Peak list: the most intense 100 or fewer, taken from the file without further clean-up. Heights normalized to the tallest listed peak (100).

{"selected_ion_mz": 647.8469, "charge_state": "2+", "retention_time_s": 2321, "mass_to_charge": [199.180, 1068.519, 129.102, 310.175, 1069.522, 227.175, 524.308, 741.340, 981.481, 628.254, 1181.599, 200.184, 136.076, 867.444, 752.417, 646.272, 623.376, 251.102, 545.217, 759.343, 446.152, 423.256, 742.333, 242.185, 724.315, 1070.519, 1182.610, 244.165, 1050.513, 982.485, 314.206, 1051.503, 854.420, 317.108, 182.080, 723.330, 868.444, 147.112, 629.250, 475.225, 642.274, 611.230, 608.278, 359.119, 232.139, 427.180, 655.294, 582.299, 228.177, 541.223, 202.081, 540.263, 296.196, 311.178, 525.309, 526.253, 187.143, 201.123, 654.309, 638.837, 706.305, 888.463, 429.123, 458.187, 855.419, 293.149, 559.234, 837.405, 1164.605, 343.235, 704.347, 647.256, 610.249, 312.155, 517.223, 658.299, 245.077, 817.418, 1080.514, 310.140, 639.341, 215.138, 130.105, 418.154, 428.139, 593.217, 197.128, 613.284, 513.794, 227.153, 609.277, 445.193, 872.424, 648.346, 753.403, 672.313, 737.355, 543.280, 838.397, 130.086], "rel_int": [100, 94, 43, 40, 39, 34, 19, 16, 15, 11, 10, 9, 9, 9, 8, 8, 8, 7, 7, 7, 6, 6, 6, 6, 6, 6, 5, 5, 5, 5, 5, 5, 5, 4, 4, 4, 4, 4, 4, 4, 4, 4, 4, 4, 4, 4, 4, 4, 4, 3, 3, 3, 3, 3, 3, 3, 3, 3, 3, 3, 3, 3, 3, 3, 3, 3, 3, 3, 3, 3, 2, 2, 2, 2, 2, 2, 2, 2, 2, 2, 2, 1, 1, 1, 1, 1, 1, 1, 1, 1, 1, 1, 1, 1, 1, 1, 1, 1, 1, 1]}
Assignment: LLSNDEVTIKY, 0.99
Elemental formula: C58H95N13O20 | Calculated mass: 1293.6816 Da | Mass error: -1.8 ppm | Share of listed intensity explained: 72% | Bonds covered: 10 of 10 | Protein: Protein TFG (TFG, Q92734) | Organism: Homo sapiens | Precursor neutral mass: 1293.679 Da
Identified fragments:
a2: 199.180
y9: 1068.519
y2: 310.175
y9 iso1: 1069.522
b2: 227.175
y4: 524.308
y8: 981.481
y10: 1181.599
a2 iso1: 200.184
Y immonium: 136.076
y7: 867.444
y6: 752.417
y5: 623.376
internal-SNDE: 446.152
y3: 423.256
internal-IK: 242.185
y9 iso2: 1070.519
y10 iso1: 1182.610
y9-H2O: 1050.513
y8 iso1: 982.485
b3: 314.206
y9-NH3: 1051.503
b8-H2O: 854.420
internal-SND: 317.108
y1: 182.080
y7 iso1: 868.444
internal-NDE: 359.119
b6-NH3: 655.294
y10-H2O++: 582.299
b2 iso1: 228.177
internal-SN: 202.081
b3-H2O: 296.196
y2 iso1: 311.178
y4 iso1: 525.309
b5-NH3: 526.253
internal-TI-CO: 187.143
internal-LS: 201.123
b6-H2O: 654.309
prec-H2O++: 638.837
internal-NDEV: 458.187
b8-H2O iso1: 855.419
y2-NH3: 293.149
internal-TIK: 343.235
internal-DE: 245.077
prec-H2O++ iso1: 639.341
internal-TI: 215.138
internal-TI-H2O: 197.128
internal-DEVT: 445.193
b8: 872.424
b6: 672.313
b5: 543.280

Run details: Species of origin: Homo sapiens. The fragmentation method was HCD.